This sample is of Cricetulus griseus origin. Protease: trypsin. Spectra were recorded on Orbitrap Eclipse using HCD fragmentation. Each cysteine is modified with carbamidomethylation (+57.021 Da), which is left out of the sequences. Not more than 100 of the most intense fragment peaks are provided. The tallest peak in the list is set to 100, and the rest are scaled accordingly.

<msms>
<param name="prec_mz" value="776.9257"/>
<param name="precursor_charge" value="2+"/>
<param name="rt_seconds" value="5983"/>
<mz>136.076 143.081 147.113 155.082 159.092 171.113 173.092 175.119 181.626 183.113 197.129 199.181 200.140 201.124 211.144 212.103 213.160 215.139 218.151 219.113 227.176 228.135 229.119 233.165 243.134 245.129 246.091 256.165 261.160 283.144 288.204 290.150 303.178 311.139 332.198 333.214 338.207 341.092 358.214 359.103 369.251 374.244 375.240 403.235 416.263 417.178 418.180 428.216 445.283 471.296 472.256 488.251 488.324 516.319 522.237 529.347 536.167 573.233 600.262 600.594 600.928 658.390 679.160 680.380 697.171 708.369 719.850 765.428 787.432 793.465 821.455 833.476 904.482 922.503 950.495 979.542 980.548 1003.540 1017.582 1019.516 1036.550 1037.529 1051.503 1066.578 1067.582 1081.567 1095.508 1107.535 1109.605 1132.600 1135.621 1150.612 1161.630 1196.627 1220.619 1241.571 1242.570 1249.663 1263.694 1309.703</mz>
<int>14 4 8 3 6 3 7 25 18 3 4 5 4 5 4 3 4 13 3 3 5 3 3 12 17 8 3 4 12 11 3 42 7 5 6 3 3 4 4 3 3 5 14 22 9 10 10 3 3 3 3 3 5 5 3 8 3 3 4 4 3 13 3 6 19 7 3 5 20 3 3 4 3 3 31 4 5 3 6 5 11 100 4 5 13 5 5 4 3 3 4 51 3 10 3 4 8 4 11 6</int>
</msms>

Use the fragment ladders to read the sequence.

The precursor appears at m/z 776.9257 with charge 2+; its neutral mass is 1551.837 Da.

y-ion ladder, read starting at the C-terminus, from H2O plus a proton (19.018):
y1 175.119: +156.101 = R
y2 303.178: +128.059 = Q
y3 416.263: +113.085 = L/I
y4 529.347: +113.084 = L/I
y5 658.390: +129.043 = E
y6 787.432: +129.042 = E
y7 950.495: +163.063 = Y
y8 1037.529: +87.034 = S
y9 1150.612: +113.083 = L/I
y10 1263.694: +113.082 = L/I
Mass difference, last y ion to MH+: 289.15 = a stretch that the mass alone does not identify

b-ion ladder, read starting at the N-terminus, from a single proton (1.007):
b2 143.081: +142.074 = possibly A + A
b3 290.150: +147.069 = F
b4 403.235: +113.085 = L/I
b5 516.319: +113.084 = L/I

What the steps support is (142.074 Da)FLLSYEELLQR; they leave the rest open. Mass does not tell L from I, so L stands for either.

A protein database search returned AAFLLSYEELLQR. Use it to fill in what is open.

- AA: calculated 142.074, observed 142.074
The whole peptide comes to 1551.830 Da, against 1551.837 measured.

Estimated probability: 0.99
Fragment assignments: 136.076 is immonium Y, 143.081 is b2, 175.119 is y1, 183.113 is internal LS-H2O, 199.181 is internal LL-CO, 201.124 is internal LS, 215.139 is internal EL-CO, 219.113 is internal AF, 227.176 is internal LL, 233.165 is internal FL-CO, 243.134 is internal EL, 261.160 is internal FL, 290.150 is b3, 303.178 is y2, 332.198 is internal AFL, 374.244 is internal FLL, 375.240 is a4, 403.235 is b4, 416.263 is y3, 445.283 is internal AFLL, 488.324 is a5, 516.319 is b5, 529.347 is y4, 658.390 is y5, 787.432 is y6, 950.495 is y7, 1019.516 is y8-H2O, 1037.529 is y8, 1132.600 is y9-H2O, 1150.612 is y9, 1263.694 is y10